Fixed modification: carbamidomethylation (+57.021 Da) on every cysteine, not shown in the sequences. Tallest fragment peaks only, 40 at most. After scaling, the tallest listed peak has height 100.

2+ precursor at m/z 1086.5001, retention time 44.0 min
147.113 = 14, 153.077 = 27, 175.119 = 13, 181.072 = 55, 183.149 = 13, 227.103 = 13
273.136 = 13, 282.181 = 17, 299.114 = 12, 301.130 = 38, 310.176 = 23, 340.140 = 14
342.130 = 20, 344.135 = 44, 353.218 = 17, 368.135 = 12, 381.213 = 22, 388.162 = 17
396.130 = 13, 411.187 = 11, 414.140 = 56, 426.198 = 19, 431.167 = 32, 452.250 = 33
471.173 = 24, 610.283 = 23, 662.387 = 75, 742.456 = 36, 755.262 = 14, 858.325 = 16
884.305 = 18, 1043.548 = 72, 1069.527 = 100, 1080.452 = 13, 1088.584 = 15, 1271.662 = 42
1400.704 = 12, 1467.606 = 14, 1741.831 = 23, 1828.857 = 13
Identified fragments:
147.113	y1
153.077	a1
181.072	b1
282.181	internal PIA
310.176	y2
342.130	internal PED
344.135	b2
353.218	internal PIAA
381.213	y3
411.187	internal EPSP
426.198	internal PEAQ
431.167	b3
452.250	y4
471.173	internal PEDE
610.283	internal PSPEAQ
662.387	y6
1271.662	y12
1400.704	y13
1741.831	y16
1828.857	y17
Call: [Carbamyl]-HYSPEDEPSPEAQPIAAYK (prob. 0.99)
Molecular formula: C96H138N24O34; Theoretical neutral mass: 2170.9807 Da; Share of listed intensity explained: 52%; Protein: Uncharacterized protein FLJ45252 (Q6ZSR9); Organism: Homo sapiens; Stretches of unproven order: P4-D6, P8-Q13, P14-I15

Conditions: The sample derives from Homo sapiens. Experimental condition: clinical group: histologically normal; time: adult; material: CD4+ T cells; extract: basic reversed-phase peptide fractionation; method: basic reversed-phase fractionation, LTQ Orbitrap Elite; fraction: 12. Digestion was done with trypsin. The technique used to fragment the peptides was HCD.